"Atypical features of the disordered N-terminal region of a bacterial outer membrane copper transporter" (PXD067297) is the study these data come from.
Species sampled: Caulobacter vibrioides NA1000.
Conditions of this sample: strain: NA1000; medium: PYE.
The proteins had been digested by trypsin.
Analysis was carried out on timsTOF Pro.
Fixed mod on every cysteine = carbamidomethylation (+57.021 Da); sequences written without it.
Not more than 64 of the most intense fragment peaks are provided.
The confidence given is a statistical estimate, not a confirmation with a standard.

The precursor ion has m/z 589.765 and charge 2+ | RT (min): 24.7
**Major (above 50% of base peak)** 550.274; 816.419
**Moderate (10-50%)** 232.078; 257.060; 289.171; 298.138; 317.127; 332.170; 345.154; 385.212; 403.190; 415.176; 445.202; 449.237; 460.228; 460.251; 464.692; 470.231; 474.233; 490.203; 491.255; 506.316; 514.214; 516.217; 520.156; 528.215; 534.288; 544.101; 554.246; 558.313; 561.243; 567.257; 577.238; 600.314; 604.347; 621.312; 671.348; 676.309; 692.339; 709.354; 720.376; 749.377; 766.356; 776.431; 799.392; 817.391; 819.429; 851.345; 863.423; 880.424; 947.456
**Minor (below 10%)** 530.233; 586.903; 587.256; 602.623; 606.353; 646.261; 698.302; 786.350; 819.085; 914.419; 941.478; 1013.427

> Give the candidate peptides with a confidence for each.
ACMPDLSGTAR (confident, 99%)

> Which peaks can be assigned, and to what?
232.078 b2, 474.233 y9²⁺, 491.255 y5, 554.246 y10²⁺, 604.347 y6, 799.392 y8-NH3, 816.419 y8, 947.456 y9

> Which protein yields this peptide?
Uncharacterized protein (CCNA_00236, A0A0H3C339), residues 302 to 312.

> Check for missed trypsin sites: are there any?
Count: 0.

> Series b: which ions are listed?
b2.

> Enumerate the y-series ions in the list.
y5, y6, y8, y9 and y10.